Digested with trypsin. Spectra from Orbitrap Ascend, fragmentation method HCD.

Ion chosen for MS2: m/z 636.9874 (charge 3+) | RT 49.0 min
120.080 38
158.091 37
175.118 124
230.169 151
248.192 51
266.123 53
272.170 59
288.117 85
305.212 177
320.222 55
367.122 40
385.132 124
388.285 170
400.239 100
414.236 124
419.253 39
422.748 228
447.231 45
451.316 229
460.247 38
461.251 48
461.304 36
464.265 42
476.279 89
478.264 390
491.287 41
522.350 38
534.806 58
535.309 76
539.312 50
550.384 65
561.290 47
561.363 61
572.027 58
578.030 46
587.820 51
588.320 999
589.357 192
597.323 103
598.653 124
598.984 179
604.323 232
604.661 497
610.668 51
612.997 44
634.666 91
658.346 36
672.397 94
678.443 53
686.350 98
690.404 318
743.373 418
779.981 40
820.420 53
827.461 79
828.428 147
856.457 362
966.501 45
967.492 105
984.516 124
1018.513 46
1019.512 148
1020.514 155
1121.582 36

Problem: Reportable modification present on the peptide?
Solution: Yes, report a TMTpro tag on the N-terminus and phosphorylation on S11.

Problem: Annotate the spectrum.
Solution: {"parent-H3PO4+++ M+1": 604.66, "y(8)-H3PO4+": 743.37, "b(6)++": 478.26, "y(9)-H3PO4+": 856.46, "b(4)+": 690.40, "parent-H3PO4+++": 604.32, "b(3)+": 589.36, "cleaved tag": 305.21, "b(5)++": 414.24, "y(10)-H3PO4+": 984.52, "y(1)+": 175.12, "y(7)-H3PO4+": 686.35, "b(4)-H2O+": 672.40, "b(2)+": 476.28, "b(5)+": 827.46, "b(7)++ M+1": 535.31, "a(3)+": 561.36, "b(7)++": 534.81, "y(11)-H3PO4++": 561.29, "y(4)+": 447.23, "b(1)+": 419.25, "y(1)-NH3+": 158.09, "y(11)-H3PO4+": 1121.58}

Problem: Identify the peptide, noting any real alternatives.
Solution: [+304.2071]-NGLTHQLGGLS[+79.9663]QGSR
Assignment confidence: 0.85
Lower-ranked matches: [+304.2071]-NGLTHQLGGLSQGS[+79.9663]R, 0.10

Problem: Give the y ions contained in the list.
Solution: y1 and y4.